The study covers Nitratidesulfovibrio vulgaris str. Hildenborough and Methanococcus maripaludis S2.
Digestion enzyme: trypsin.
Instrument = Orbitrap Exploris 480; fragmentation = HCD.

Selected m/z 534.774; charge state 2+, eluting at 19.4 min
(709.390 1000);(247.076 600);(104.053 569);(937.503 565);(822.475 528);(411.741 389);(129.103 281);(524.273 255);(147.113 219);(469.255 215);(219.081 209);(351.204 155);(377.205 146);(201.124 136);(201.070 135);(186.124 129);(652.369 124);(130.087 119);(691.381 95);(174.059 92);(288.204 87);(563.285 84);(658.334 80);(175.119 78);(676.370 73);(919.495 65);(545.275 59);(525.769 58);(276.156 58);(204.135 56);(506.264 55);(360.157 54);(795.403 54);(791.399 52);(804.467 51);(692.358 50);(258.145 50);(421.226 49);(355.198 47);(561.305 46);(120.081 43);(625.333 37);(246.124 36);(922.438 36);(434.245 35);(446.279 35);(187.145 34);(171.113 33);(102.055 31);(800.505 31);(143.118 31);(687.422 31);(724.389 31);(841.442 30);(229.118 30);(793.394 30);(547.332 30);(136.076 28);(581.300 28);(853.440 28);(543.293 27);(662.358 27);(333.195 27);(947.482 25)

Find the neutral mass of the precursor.
By the relation M = (m/z − 1.00728) × 2, M is 1067.533 Da.

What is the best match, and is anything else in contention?
- MDIGKFTEK (confident, 99%)

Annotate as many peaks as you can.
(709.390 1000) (y6+);(247.076 600) (b2+);(104.053 569) (imm. M);(937.503 565) (y8+);(822.475 528) (y7+);(411.741 389) (y7++);(129.103 281) (y1-H2O+);(524.273 255) (y4+);(147.113 219) (y1+);(469.255 215) (y8++);(219.081 209) (a2+);(351.204 155) (unassigned);(377.205 146) (y3+);(201.124 136) (DI-CO internal);(201.070 135) (unassigned);(186.124 129) (GK internal);(652.369 124) (y5+);(130.087 119) (y1-NH3+);(691.381 95) (y6-H2O+);(174.059 92) (unassigned);(288.204 87) (unassigned);(563.285 84) (unassigned);(658.334 80) (unassigned);(175.119 78) (unassigned);(676.370 73) (unassigned);(919.495 65) (y8-H2O+);(545.275 59) (b5+);(525.769 58) (prec-H2O++);(276.156 58) (y2+);(204.135 56) (unassigned);(506.264 55) (y4-H2O+);(360.157 54) (b3+);(795.403 54) (unassigned);(791.399 52) (unassigned);(804.467 51) (y7-H2O+);(692.358 50) (y6-NH3+);(258.145 50) (y2-H2O+);(421.226 49) (unassigned);(355.198 47) (y6++);(561.305 46) (unassigned);(120.081 43) (imm. F);(625.333 37) (unassigned);(246.124 36) (unassigned);(922.438 36) (b8+);(434.245 35) (GKFT internal);(446.279 35) (IGKF internal);(187.145 34) (unassigned);(171.113 33) (IG internal);(102.055 31) (imm. E);(800.505 31) (unassigned);(143.118 31) (IG-CO internal);(687.422 31) (unassigned);(724.389 31) (unassigned);(841.442 30) (unassigned);(229.118 30) (DI internal);(793.394 30) (b7+);(547.332 30) (unassigned);(136.076 28) (unassigned);(581.300 28) (unassigned);(853.440 28) (unassigned);(543.293 27) (unassigned);(662.358 27) (unassigned);(333.195 27) (GKF internal);(947.482 25) (unassigned)